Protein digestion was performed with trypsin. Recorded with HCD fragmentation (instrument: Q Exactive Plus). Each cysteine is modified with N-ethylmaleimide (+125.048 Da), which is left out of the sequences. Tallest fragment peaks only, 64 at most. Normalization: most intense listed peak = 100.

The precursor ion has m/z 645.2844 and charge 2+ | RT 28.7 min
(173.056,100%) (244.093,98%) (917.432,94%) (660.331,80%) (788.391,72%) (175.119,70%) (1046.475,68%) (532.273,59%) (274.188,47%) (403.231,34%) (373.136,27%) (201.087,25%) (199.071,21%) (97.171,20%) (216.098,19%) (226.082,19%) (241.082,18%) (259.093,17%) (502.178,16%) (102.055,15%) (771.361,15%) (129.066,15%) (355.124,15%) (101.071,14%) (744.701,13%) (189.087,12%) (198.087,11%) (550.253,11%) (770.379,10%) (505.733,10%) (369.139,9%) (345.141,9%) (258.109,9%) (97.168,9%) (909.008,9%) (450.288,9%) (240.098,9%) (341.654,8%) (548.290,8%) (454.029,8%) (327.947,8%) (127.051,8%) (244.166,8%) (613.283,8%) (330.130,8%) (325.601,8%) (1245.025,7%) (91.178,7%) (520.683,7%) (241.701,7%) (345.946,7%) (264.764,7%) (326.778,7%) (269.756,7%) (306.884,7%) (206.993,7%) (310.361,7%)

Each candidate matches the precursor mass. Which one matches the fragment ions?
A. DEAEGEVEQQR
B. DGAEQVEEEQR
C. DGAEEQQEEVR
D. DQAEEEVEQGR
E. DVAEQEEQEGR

Answer: C, DGAEEQQEEVR.

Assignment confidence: very strong
Assigned peaks:
173.06 b2
244.09 b3
917.43 y7
660.33 y5
788.39 y6
175.12 y1
1046.48 y8
532.27 y4
274.19 y2
403.23 y3
373.14 b4
201.09 int(AE)
216.10 a3
226.08 b3-H2O
241.08 int(EE-H2O)
259.09 int(EE)
502.18 b5
102.06 imm E
771.36 y6-NH3
129.07 int(GA)
355.12 b4-H2O
101.07 imm Q
550.25 y9-H2O 2+
770.38 y6-H2O
345.14 a4
258.11 int(EQ)
240.10 int(EQ-H2O)
330.13 int(AEE)